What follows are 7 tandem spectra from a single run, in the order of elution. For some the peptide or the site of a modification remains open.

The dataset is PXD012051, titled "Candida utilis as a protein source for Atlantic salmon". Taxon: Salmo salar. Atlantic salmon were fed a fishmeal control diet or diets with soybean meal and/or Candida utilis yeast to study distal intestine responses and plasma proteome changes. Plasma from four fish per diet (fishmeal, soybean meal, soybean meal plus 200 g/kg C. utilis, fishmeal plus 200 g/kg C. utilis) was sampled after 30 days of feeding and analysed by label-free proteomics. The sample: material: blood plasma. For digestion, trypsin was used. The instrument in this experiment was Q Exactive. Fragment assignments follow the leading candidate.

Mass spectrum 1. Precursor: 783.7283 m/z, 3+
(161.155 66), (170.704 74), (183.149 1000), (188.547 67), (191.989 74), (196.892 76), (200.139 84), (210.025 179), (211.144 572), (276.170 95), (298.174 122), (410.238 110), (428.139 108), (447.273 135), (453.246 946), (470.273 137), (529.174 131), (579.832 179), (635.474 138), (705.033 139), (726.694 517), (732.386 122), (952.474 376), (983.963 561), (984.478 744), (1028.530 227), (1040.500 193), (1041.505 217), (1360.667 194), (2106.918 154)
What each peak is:
  732.386 y6
  983.963 y18(2+)
  1028.530 y10
  1040.500 y19(2+)
  1360.667 y13
Best candidate: VAPLSEDFKGQM(ox)GPAAEEAKQK as its M+2 isotope [60%]

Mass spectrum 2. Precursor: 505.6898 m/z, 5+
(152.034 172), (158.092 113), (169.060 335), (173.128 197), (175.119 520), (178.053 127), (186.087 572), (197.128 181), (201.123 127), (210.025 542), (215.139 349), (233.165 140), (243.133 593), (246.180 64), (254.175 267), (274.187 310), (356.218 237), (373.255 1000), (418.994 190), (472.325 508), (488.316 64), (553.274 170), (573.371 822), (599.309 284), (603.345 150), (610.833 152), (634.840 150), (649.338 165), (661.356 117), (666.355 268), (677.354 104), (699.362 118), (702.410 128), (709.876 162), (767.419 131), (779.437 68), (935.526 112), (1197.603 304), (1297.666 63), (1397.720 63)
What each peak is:
  158.092 a2
  169.060 b2-NH3
  173.128 int VT-CO
  175.119 y1
  186.087 b2
  201.123 int VT
  215.139 int IE-CO
  243.133 int IE
  274.187 y2
  356.218 int IEI
  373.255 y3
  472.325 y4
  573.371 y5
  767.419 int PFKEHK
Best candidate: GQIEIIPFKEHKPADFVTVVVR as its M+2 isotope [90%]

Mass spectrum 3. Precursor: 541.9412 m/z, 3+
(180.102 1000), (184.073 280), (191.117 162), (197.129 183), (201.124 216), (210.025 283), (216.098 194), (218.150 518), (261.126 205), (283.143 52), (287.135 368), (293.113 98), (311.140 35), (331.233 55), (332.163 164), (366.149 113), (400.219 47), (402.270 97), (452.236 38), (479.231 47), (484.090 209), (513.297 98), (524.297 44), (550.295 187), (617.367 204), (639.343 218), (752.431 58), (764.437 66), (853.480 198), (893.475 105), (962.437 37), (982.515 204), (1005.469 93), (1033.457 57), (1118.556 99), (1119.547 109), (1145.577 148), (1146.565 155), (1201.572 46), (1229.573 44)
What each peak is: -
Best candidate: unassigned

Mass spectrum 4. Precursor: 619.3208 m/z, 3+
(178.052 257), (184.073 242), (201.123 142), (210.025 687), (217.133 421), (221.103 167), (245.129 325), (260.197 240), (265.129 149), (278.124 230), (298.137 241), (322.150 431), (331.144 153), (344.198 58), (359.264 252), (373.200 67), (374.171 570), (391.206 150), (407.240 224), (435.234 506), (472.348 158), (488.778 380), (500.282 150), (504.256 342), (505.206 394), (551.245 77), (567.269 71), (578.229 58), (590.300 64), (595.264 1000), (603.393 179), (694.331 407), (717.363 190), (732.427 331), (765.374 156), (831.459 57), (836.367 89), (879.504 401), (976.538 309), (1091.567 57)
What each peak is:
  217.133 int PF-CO
  245.129 int PF
  260.197 y2
  265.129 b2
  298.137 b5(2+)
  322.150 b3
  331.144 int GIC(cam)
  344.198 int MIV
  359.264 y3
  374.171 int PFE
  407.240 a4
  435.234 b4
  472.348 y4
  488.778 y8(2+)
  567.269 a5
  595.264 b5
  603.393 y5
  694.331 b6
  717.363 int PFEMIV
  732.427 y6
  765.374 b7
  879.504 y7
  976.538 y8
  1091.567 y9
Best candidate: (+26)-THGIC(cam)VADPFEMIVLK [90%]

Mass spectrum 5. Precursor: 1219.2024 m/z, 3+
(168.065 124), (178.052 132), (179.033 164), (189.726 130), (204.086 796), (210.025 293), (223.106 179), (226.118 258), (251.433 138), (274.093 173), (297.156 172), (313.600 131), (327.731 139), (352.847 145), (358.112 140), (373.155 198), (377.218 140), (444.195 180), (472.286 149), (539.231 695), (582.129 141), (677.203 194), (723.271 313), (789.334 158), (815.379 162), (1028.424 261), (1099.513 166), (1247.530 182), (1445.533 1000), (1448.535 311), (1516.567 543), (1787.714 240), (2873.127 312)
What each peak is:
  226.118 int PQ
  297.156 int PQA
  373.155 b3
  444.195 b4
  539.231 y4
  677.203 int PC(cam)C(cam)SGD
  723.271 y12(2+)
  789.334 b7-NH3
  1028.424 y9
  1445.533 y12
  1516.567 y13
  1787.714 y16
Best candidate: M(ox)PQASFQEMGGMVDKIVATVAPC(cam)C(cam)SGDMVTC(cam)MK as its M+3 isotope [55%]

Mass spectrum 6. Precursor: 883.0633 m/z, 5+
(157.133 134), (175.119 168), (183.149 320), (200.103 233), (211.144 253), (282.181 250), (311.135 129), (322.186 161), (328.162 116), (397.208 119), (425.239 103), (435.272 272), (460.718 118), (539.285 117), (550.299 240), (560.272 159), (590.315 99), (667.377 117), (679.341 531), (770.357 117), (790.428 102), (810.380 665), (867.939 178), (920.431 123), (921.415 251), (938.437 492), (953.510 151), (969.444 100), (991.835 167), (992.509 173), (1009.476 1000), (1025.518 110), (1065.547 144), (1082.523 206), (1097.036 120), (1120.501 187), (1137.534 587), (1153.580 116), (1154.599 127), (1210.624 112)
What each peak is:
  157.133 a2
  175.119 y1
  183.149 int PL-CO
  200.103 int QA
  211.144 int PL
  282.181 b3
  322.186 y2
  328.162 int QAQ
  397.208 int PLAD
  425.239 int PLVD
  435.272 y3
  460.718 y7-H2O(2+)
  539.285 int PLVDN
  550.299 y4
  560.272 y9-H2O(2+)
  679.341 y5
  810.380 y6
  920.431 y7-H2O
  921.415 y7-NH3
  938.437 y7
  1009.476 y8
  1120.501 y9-NH3
  1137.534 y9
Best candidate: LAPLADNMQAQLKPLAENM(ox)QAQLKPLVDNVQAQMEDLFR as its M+3 isotope [60%]; alternatively LAPLADNM(ox)QAQLKPLAENMQAQLKPLVDNVQAQMEDLFR as its M+3 isotope [15%]

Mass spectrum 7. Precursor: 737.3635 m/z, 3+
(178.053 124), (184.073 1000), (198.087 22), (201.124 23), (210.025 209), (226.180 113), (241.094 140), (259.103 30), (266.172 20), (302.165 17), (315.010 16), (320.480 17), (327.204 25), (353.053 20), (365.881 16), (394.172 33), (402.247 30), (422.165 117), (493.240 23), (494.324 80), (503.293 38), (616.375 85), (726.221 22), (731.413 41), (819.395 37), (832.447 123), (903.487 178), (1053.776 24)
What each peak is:
  241.094 b2-H2O
  259.103 b2
  327.204 int IVN
  394.172 a3
  402.247 y3
  422.165 b3
  503.293 y4
  616.375 y5
  819.395 b7
  832.447 y7
  903.487 y8
Best candidate: (carb)-TNYIVNAMEDIATDITLNR [90%]